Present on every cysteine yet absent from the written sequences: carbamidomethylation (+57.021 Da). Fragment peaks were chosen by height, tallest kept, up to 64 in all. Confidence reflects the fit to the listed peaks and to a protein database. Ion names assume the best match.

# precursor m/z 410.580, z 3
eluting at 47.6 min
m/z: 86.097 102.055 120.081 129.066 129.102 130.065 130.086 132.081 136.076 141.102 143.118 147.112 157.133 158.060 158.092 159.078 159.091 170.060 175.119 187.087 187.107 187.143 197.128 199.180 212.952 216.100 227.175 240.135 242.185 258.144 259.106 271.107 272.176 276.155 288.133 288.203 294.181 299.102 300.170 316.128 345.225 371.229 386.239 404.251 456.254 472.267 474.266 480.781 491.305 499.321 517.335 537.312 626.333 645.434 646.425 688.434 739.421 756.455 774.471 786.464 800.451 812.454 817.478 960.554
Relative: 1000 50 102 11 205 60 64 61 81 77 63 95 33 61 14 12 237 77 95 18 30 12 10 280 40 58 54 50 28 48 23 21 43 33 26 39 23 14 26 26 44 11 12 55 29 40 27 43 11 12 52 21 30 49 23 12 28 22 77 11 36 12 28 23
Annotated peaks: no assignments
Best candidate: no confident match

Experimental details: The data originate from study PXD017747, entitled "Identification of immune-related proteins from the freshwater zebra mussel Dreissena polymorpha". The sample originates from Dreissena polymorpha. Digestion of the proteins employed trypsin. The spectra were recorded on Q Exactive HF.